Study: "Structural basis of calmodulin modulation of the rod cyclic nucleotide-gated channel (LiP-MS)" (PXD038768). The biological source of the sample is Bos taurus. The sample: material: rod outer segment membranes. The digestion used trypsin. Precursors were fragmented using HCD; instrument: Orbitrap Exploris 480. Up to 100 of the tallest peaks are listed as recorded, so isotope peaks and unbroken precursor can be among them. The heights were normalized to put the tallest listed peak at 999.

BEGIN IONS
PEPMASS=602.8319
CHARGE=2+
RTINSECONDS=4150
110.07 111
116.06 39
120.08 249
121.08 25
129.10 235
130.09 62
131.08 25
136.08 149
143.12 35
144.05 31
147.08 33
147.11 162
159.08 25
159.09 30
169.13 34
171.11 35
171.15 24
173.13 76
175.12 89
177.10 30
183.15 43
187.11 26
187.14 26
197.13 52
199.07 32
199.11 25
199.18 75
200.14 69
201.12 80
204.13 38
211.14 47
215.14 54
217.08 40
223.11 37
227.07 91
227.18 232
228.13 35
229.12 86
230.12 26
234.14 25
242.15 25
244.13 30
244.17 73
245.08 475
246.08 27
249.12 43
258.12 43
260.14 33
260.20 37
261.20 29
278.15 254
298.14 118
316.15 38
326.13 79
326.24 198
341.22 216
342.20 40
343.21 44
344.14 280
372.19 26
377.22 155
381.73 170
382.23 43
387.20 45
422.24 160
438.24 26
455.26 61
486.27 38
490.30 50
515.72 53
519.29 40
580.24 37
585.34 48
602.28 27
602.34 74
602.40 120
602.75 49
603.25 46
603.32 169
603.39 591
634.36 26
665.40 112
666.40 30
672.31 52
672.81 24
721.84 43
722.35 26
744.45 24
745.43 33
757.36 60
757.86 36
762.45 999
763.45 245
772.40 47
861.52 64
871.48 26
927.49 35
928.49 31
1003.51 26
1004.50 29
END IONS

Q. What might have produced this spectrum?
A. EDVVPPINPPK
Reliability: 99%

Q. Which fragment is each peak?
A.
mz,ion
129.10,y1-H2O
130.09,y1-NH3
147.11,y1
169.13,int. VP-CO
183.15,int. PI-CO
197.13,int. VP
200.14,int. IN-CO
211.14,int. PI
217.08,a2
227.07,b2-H2O
228.13,int. IN
244.17,y2
245.08,b2
246.08,b2 M+1
316.15,a3
326.13,b3-H2O
341.22,y3
344.14,b3
381.73,y7^2+
382.23,y7^2+ M+1
422.24,int. PPIN
438.24,y4-NH3
455.26,y4
519.29,int. PPINP
665.40,y6
666.40,y6 M+1
745.43,y7-NH3
762.45,y7
763.45,y7 M+1
861.52,y8